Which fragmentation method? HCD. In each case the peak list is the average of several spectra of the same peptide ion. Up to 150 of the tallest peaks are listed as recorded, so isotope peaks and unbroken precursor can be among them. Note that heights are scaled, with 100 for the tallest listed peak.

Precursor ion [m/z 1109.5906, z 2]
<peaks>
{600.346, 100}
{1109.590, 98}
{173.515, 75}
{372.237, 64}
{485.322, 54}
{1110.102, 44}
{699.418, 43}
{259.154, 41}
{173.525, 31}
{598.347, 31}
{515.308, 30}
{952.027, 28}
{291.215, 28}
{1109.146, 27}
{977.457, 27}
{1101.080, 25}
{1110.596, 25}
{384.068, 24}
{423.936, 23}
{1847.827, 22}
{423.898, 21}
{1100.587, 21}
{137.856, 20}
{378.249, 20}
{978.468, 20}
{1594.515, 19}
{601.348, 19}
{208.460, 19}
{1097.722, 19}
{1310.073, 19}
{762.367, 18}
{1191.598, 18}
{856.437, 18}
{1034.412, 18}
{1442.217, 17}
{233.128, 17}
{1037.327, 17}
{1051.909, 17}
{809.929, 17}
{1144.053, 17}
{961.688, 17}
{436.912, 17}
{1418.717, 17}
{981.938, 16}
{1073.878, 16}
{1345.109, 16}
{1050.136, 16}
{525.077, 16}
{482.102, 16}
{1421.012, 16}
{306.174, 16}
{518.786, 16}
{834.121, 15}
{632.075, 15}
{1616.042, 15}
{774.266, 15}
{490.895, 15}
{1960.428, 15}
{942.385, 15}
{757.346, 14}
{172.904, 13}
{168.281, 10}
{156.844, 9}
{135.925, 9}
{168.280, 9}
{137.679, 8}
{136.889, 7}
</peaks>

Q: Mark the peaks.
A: {"291.215": "y1", "378.249": "y2", "515.308": "y3", "762.367": "y5", "977.457": "y7", "1191.598": "y9", "1418.717": "y11", "809.929": "y13++", "259.154": "b1", "372.237": "b2", "485.322": "b3", "600.346": "b4", "699.418": "b5", "1100.587": "precursor-H2O++", "1109.590": "precursor++", "601.348": "b4 isotope", "978.468": "y7 isotope", "1101.080": "precursor-H2O++ isotope", "1110.102": "precursor++ isotope", "1110.596": "precursor++ 2nd isotope"}

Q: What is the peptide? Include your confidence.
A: [iTRAQ4plex]-NLIDVTNLTLNTC[Carbamidomethyl]SHSK[iTRAQ4plex] [confident, 99%]

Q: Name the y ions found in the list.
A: y1, y2, y3, y5, y7, y9, y11 and y13.

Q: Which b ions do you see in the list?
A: b1, b2, b3, b4 and b5.

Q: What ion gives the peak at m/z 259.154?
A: m/z 259.154 corresponds to b1, i.e. the first residue (N), charge 1+.